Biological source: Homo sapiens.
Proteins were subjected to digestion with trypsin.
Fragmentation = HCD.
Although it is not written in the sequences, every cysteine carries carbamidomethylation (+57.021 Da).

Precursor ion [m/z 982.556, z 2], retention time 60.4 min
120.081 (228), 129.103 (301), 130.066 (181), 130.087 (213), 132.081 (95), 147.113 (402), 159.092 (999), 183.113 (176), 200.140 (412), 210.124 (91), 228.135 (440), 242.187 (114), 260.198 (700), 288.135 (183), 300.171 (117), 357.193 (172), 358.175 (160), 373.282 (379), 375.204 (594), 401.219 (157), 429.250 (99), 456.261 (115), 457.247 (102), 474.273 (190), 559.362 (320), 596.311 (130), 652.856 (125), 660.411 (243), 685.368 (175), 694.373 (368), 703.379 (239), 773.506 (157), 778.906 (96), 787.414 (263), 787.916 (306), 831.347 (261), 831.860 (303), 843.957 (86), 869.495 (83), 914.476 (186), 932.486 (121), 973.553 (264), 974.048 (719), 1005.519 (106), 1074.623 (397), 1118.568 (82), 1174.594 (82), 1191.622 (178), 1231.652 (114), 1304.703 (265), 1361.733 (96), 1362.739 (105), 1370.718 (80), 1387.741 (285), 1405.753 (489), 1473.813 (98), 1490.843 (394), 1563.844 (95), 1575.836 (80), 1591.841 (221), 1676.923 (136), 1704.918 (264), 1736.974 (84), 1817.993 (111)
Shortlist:
1. QVFVPYRDSVLTWLLK [very high, 99%]
Modified residues: none
Explained intensity: 83%
Cleavages seen: 11 of 15
Taxon: Homo sapiens
Precursor neutral mass: 1963.097 Da
Residues the ladder does not order: Q1-V2, P5-R7, S9-V10
Fragment matches:
* 147.113 = y1
* 260.198 = y2
* 373.282 = y3
* 559.362 = y4
* 660.411 = y5
* 1074.623 = y9
* 1490.843 = y12
* 1736.974 = y14
* 228.135 = b2
* 375.204 = b3
* 474.273 = b4
* 1005.519 = b8
* 1191.622 = b10
* 596.311 = b10²⁺
* 1304.703 = b11
* 652.856 = b11²⁺
* 1405.753 = b12
* 703.379 = b12²⁺
* 1591.841 = b13
* 1704.918 = b14
* 1817.993 = b15
* 129.103 = y1-H2O
* 130.087 = y1-NH3
* 242.187 = y2-H2O
* 1473.813 = y12-NH3
* 210.124 = b2-H2O
* 357.193 = b3-H2O
* 358.175 = b3-NH3
* 456.261 = b4-H2O
* 457.247 = b4-NH3
* 1174.594 = b10-NH3
* 1387.741 = b12-H2O
* 694.373 = b12-H2O²⁺
* 787.414 = b13-H2O²⁺
* 843.957 = b14-H2O²⁺
* 200.140 = a2
* 1563.844 = a13
* 1676.923 = a14
* 973.553 = precursor-H2O²⁺
* 974.048 = precursor-NH3²⁺
* 288.135 = internal TW
* 300.171 = internal WL
* 401.219 = internal LTW
* 120.081 = imm(F)
* 159.092 = imm(W)
* 787.916 = b13-H2O²⁺ M+1